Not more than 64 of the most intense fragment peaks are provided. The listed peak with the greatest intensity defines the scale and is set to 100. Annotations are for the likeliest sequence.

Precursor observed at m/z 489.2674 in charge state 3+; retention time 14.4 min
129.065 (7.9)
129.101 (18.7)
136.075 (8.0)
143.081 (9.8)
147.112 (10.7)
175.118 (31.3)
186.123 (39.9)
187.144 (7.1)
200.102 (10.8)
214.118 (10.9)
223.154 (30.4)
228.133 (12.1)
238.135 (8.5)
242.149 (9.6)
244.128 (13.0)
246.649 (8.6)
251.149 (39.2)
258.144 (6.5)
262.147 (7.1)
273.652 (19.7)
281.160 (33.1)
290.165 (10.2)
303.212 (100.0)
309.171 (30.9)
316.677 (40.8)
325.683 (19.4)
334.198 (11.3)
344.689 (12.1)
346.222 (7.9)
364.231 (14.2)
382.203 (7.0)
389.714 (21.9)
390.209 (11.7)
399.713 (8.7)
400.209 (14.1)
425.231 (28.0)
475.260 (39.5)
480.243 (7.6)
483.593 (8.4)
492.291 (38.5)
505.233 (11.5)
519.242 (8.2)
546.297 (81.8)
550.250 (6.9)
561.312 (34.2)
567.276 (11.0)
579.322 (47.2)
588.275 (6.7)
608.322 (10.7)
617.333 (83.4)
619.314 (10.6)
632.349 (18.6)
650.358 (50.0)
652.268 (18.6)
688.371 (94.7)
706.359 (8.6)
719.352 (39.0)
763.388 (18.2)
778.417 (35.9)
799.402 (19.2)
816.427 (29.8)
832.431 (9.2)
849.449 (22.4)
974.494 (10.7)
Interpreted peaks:
| m/z | ion |
|---|---|
| 175.118 | y1 +R |
| 303.212 | y2 +K |
| 475.260 | y4 +GD |
| 238.135 | y4++ |
| 546.297 | y5 +A |
| 273.652 | y5++ |
| 617.333 | y6 +A |
| 309.171 | y6++ |
| 688.371 | y7 +A |
| 344.689 | y7++ |
| 816.427 | y8 +Q |
| 974.494 | y10 +SA |
| 608.322 | y12++ +LQ |
| 251.149 | b2 +HL |
| 364.231 | b3 +L |
| 492.291 | b4 +Q |
| 246.649 | b4++ |
| 579.322 | b5 +S |
| 290.165 | b5++ |
| 650.358 | b6 +A |
| 325.683 | b6++ |
| 778.417 | b7 +Q |
| 389.714 | b7++ |
| 849.449 | b8 +A |
| 425.231 | b8++ |
| 799.402 | y8-NH3 |
| 399.713 | y8-H2O++ |
| 400.209 | y8-NH3++ |
| 346.222 | b3-H2O |
| 561.312 | b5-H2O |
| 281.160 | b5-H2O++ |
| 632.349 | b6-H2O |
| 316.677 | b6-H2O++ |
| 832.431 | b8-NH3 |
| 223.154 | a2 |
| 483.593 | precursor-NH3+++ |
| 129.065 | internal-AG |
| 143.081 | internal-AA |
| 200.102 | internal-AQ |
| 214.118 | internal-AAA |
| 242.149 | internal-LQ |
| 244.128 | internal-DK |
Best candidate: HLLQSAQAAAGDKR
Confidence in the match: high
Mods: none
Chemical formula: C61H104N22O20
Theoretical neutral mass: 1464.7797 Da
Error: +0.4 ppm
Matched intensity: 80%
Backbone bonds with an ion: 11 of 13
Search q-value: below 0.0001
Neutral mass: 1464.780 Da

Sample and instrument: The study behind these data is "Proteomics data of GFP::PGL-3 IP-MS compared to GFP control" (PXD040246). The specimen is from Caenorhabditis elegans. Sample conditions: material: embryos; treatment: heat stress (26 °C); extract: GFP-Trap immunoprecipitation. The protease here was trypsin. The mass spectrometer used was Orbitrap Exploris 480, with HCD as the fragmentation method.